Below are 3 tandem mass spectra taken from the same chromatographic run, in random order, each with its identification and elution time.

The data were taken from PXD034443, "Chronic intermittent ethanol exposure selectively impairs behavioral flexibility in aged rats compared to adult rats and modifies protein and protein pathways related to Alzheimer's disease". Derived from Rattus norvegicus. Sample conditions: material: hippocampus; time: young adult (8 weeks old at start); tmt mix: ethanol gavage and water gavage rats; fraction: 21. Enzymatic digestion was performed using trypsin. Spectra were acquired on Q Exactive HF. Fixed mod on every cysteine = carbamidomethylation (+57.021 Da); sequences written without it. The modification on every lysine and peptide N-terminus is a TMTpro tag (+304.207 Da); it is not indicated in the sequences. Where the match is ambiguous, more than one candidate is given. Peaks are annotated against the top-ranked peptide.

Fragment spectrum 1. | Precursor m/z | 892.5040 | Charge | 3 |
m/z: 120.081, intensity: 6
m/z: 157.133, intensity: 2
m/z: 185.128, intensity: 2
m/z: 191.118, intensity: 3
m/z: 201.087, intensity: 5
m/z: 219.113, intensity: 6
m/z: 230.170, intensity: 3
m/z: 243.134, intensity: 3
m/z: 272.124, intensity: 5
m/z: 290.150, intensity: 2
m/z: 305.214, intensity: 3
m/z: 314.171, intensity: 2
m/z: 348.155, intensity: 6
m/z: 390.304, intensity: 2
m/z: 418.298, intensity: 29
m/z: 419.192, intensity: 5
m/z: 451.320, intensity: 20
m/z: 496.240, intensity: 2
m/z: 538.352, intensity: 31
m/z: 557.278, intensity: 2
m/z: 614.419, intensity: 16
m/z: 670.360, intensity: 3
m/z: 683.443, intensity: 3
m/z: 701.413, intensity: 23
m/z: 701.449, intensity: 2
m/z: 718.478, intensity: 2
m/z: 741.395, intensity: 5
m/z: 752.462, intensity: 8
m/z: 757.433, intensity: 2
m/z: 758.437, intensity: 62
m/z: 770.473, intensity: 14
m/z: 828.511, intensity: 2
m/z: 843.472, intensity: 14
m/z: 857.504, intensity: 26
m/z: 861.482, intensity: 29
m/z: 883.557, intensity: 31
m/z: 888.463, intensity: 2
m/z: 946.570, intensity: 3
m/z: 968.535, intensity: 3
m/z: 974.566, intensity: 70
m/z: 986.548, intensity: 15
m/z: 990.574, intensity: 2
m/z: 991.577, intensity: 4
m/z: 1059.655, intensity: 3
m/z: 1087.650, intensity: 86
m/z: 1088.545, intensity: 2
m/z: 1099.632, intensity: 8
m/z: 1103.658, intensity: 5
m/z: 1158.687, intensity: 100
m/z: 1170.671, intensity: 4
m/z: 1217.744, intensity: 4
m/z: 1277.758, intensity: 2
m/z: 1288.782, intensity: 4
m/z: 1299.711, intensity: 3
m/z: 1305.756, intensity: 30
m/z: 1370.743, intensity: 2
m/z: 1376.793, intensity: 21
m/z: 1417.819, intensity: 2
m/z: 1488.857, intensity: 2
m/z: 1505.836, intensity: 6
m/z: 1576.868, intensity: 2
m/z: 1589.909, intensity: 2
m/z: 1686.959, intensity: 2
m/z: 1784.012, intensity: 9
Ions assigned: 120.081 -> immonium F | 157.133 -> int. IA-CO | 185.128 -> int. IA | 191.118 -> int. AF-CO | 201.087 -> int. AE | 219.113 -> int. AF | 243.134 -> int. LE | 272.124 -> int. AEA | 290.150 -> int. AFA | 305.214 -> intact tag | 314.171 -> int. EAL | 348.155 -> int. FAE | 390.304 -> a1 | 418.298 -> b1 | 419.192 -> int. AFAE | 451.320 -> y1 | 538.352 -> y2 | 557.278 -> int. PVSCL | 614.419 -> b3 | 670.360 -> int. PVSCLI | 683.443 -> b4-H2O | 701.413 -> y3 | 701.449 -> b4 | 758.437 -> y4 | 843.472 -> b5-H2O | 857.504 -> y5 | 861.482 -> b5 | 946.570 -> a6 | 968.535 -> y6-H2O | 974.566 -> b6 | 986.548 -> y6 | 1059.655 -> a7 | 1087.650 -> b7 | 1099.632 -> y7 | 1158.687 -> b8 | 1170.671 -> y8 | 1277.758 -> a9 | 1299.711 -> y9 | 1305.756 -> b9 | 1370.743 -> y10 | 1376.793 -> b10 | 1505.836 -> b11 | 1576.868 -> b12
Likeliest peptide: IPVSCLIAFAEALEVGYSK
P(correct): 0.99
Elution time: 106.8 minutes

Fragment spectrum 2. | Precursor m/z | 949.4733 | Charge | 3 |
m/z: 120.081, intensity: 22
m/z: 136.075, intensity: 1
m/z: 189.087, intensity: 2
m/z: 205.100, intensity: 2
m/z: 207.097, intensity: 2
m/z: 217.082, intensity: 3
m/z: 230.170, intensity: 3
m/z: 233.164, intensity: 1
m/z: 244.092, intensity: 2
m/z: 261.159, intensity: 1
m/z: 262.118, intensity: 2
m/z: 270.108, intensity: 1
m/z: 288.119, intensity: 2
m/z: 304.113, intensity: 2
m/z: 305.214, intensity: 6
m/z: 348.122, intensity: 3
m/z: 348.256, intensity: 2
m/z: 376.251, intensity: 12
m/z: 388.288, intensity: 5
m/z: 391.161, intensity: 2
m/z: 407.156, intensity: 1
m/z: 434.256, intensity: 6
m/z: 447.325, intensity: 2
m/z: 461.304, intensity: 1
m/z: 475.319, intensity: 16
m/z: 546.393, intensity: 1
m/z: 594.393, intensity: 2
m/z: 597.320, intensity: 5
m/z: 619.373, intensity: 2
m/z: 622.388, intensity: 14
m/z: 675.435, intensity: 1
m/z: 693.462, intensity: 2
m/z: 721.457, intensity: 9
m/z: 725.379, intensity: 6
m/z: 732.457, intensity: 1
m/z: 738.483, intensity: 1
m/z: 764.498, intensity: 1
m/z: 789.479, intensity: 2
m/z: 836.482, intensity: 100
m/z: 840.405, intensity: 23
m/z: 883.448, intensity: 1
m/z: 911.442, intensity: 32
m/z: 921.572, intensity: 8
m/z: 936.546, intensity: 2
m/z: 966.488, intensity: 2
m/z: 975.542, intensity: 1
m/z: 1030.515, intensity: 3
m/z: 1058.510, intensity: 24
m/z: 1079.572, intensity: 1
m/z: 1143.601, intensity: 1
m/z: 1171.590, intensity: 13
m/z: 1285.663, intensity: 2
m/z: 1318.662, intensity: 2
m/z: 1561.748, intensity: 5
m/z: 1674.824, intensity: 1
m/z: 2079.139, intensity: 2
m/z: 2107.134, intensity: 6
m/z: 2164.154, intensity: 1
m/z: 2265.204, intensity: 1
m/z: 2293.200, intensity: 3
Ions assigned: 120.081 -> immonium F | 136.075 -> immonium Y | 189.087 -> y2-H2O | 207.097 -> y2 | 217.082 -> int. DT | 233.164 -> int. FL-CO | 244.092 -> int. QD | 261.159 -> int. FL | 262.118 -> int. FN | 270.108 -> int. GET-H2O | 288.119 -> int. GET | 304.113 -> y3-H2O | 305.214 -> intact tag | 348.122 -> int. TMD | 391.161 -> int. FNE | 407.156 -> int. YQD | 434.256 -> b1 | 546.393 -> int. LK | 597.320 -> b2 | 619.373 -> int. KGE | 675.435 -> int. ELK | 725.379 -> b3 | 732.457 -> int. ELKG | 789.479 -> int. NELK | 840.405 -> b4 | 883.448 -> a5 | 911.442 -> b5 | 1030.515 -> a6 | 1058.510 -> b6 | 1143.601 -> a7 | 1171.590 -> b7 | 1285.663 -> y9 | 1318.662 -> b8 | 1561.748 -> b10 | 1674.824 -> b11 | 2079.139 -> a12 | 2107.134 -> b12 | 2164.154 -> b13 | 2265.204 -> a14 | 2293.200 -> b14
Likeliest peptide: EYQDAFLFNELKGETMDTS
P(correct): 0.99
Elution time: 93.2 minutes

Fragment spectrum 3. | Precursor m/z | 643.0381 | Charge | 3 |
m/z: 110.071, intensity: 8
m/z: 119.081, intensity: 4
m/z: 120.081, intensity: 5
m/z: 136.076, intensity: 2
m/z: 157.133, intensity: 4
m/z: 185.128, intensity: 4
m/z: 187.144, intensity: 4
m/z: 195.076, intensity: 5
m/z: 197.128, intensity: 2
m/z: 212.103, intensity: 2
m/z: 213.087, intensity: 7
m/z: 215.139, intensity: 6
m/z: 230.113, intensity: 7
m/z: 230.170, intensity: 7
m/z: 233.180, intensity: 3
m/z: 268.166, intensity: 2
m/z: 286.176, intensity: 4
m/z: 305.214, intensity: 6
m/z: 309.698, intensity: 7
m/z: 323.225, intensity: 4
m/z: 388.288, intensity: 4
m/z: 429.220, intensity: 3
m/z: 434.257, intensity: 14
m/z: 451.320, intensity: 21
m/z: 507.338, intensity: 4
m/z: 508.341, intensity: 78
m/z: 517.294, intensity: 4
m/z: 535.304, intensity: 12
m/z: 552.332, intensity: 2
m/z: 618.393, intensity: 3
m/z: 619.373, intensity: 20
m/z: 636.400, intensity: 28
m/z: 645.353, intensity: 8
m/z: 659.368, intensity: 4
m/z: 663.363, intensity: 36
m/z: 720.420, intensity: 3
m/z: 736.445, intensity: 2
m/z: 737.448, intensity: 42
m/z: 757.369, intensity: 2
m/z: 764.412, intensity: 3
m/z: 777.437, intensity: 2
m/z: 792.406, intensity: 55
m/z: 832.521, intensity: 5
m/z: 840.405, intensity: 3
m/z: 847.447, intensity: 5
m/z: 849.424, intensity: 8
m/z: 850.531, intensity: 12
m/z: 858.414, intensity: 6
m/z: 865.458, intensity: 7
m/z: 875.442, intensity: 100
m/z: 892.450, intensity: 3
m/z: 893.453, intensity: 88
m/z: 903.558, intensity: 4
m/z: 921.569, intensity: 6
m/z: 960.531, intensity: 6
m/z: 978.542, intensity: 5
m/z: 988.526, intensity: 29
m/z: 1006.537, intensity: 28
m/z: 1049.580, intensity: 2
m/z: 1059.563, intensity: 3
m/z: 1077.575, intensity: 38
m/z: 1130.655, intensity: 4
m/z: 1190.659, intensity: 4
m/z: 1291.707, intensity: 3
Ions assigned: 157.133 -> int. LA-CO | 185.128 -> int. LA | 187.144 -> int. TL-CO | 197.128 -> int. TL-H2O | 212.103 -> int. TQ-H2O | 215.139 -> int. TL | 230.113 -> int. TQ | 268.166 -> int. TLA-H2O | 286.176 -> int. TLA | 305.214 -> intact tag | 434.257 -> b1 | 451.320 -> y1 | 508.341 -> y2 | 517.294 -> b2-H2O | 535.304 -> b2 | 618.393 -> y3-H2O | 619.373 -> y3-NH3 | 636.400 -> y3 | 645.353 -> b3-H2O | 663.363 -> b3 | 720.420 -> y4-NH3 | 737.448 -> y4 | 764.412 -> a4 | 792.406 -> b4 | 832.521 -> y5-H2O | 850.531 -> y5 | 865.458 -> a5 | 875.442 -> b5-H2O | 893.453 -> b5 | 903.558 -> y6-H2O | 921.569 -> y6 | 978.542 -> a6 | 988.526 -> b6-H2O | 1006.537 -> b6 | 1049.580 -> a7 | 1059.563 -> b7-H2O | 1077.575 -> b7 | 1190.659 -> b8 | 1291.707 -> b9
Likeliest peptide: ETQETLALTQGK
P(correct): 0.99
Elution time: 56.3 minutes